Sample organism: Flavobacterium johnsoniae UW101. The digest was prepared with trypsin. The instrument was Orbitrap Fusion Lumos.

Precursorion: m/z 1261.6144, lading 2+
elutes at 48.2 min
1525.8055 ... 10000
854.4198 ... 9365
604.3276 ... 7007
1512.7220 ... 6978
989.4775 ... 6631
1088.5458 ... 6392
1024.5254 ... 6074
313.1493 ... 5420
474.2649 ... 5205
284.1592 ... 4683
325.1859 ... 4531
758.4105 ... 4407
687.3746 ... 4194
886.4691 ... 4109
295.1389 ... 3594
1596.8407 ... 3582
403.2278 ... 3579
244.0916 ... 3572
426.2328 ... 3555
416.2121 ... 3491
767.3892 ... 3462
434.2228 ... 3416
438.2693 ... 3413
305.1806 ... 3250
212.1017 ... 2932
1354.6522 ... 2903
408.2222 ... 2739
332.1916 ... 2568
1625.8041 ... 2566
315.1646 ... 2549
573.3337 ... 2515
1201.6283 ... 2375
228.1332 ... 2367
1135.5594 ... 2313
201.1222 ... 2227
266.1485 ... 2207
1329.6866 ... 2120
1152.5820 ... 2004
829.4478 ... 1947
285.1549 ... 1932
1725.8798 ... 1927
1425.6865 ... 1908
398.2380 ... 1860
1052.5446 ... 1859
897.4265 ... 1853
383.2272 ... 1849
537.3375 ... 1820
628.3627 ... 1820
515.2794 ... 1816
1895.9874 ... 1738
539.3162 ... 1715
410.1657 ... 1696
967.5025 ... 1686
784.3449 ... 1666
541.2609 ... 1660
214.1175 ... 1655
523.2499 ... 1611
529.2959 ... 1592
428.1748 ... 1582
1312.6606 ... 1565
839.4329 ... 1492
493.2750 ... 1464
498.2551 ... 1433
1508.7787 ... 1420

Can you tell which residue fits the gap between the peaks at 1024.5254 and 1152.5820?
The gap comes to 128.0566. The residue that fits is glutamine (Q), residue mass 128.0586.

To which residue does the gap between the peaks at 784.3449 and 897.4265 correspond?
Here the gap is 113.0816, a match for leucine or isoleucine (L/I) with its residue mass of 113.0841.

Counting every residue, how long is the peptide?
A total of 24 residues.

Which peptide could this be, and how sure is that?
GGEIDPNTLISAW[Oxidation]QGISYGIESAK
Match confidence: 0.90

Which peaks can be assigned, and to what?
y2-17: 201.12
b3: 244.09
int(PNT-18): 295.14
y3: 305.18
int(PNT): 313.15
y4-18: 416.21
int(PNTL): 426.23
int(DPNT): 428.17
y4: 434.22
y5-18: 529.30
int(PNTLI): 539.32
y6: 604.33
y7: 767.39
b8: 784.34
y8: 854.42
b9: 897.43
y9: 967.50
y10: 1024.53
y11-17: 1135.56
y11: 1152.58
y12: 1354.65
y13: 1425.69
y14: 1512.72
y15: 1625.80

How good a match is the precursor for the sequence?
theoretical_mz=1261.6241; error=-7.7 ppm.

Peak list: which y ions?
y3, y4, y6, y7, y8, y9, y10, y11, y12, y13, y14 and y15.

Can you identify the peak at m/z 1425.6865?
At m/z 1425.6865 the ion is y13, which denotes the last 13 residues (AWQGISYGIESAK), charge 1+.

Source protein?
beta-N-acetylhexosaminidase (Fjoh_4808, A5FAG5), residues 379 to 402.